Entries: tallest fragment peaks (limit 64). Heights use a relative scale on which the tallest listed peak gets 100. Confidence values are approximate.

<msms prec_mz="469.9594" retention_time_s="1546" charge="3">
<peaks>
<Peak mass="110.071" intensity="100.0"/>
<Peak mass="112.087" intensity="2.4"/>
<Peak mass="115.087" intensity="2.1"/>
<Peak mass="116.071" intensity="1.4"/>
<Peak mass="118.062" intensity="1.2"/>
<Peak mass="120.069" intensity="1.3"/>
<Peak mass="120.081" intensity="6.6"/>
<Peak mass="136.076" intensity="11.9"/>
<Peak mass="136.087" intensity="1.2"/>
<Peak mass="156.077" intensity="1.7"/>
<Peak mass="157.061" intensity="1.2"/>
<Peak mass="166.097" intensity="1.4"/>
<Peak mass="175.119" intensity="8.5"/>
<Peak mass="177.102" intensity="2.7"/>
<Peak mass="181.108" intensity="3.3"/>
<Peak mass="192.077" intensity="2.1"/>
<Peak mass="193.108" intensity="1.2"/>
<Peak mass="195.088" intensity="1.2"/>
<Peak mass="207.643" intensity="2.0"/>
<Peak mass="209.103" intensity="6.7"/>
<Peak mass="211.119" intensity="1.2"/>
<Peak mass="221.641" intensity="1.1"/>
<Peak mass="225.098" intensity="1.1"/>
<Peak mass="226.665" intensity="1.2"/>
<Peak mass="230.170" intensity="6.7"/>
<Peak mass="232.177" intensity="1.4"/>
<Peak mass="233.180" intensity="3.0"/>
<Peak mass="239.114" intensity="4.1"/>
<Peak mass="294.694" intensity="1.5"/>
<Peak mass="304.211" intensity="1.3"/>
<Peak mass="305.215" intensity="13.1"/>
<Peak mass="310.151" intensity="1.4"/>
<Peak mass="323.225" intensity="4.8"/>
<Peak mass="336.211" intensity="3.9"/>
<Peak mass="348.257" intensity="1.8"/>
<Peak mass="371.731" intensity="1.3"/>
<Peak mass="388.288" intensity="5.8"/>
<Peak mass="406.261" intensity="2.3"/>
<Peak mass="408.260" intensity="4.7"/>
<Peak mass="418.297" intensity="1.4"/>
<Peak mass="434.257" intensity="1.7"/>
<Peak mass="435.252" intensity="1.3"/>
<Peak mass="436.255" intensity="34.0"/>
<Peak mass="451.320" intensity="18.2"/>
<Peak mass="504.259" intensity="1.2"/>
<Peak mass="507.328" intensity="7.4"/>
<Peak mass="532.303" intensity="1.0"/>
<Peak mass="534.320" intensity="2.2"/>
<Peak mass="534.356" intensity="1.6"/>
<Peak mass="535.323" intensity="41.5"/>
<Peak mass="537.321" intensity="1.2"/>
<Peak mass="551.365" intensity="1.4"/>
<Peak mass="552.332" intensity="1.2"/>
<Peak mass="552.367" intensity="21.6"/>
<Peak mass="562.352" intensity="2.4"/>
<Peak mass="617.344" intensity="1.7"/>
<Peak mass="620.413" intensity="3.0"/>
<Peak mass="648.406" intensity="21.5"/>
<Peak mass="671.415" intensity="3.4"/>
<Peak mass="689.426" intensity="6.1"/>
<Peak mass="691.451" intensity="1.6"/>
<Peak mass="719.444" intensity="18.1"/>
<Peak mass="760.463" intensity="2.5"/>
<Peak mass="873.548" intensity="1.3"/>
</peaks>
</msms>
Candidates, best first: {"(tmtpro)-MVIAHTK(tmtpro)": "near certain"}
Mods: a TMTpro tag on the N-terminus and a TMTpro tag on K7
Molecular formula: C51[13C]14H112N12[15N]4O15S
Monoisotopic mass: 1406.8565 Da
Mass error: -0.1 ppm
Share of listed intensity explained: 77%
Backbone bonds with an ion: 6 of 6
Organism: Homo sapiens
Order not shown by the fragments: none
Interpreted peaks:
* 110.07 = imm H
* 181.11 = internal-AH-CO
* 209.10 = internal-AH
* 211.12 = internal-HT-CO
* 239.11 = internal-HT
* 305.22 = cleaved tag
* 310.15 = internal-AHT
* 336.21 = y3-H2O 2+
* 371.73 = y4-H2O 2+
* 408.26 = a1
* 436.26 = b1
* 451.32 = y1
* 507.33 = a2
* 534.36 = y2-H2O
* 535.32 = b2
* 552.37 = y2
* 620.41 = a3
* 648.41 = b3
* 671.42 = y3-H2O
* 689.43 = y3
* 691.45 = a4
* 719.44 = b4
* 760.46 = y4
* 873.55 = y5

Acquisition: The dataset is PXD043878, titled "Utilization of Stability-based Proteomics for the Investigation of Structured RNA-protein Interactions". The sample is from Homo sapiens. Conditions of this sample: strain: LNCaP; material: nuclear lysate. The peptides come from proteins digested with trypsin. Run on Orbitrap Exploris 480, fragmented with HCD.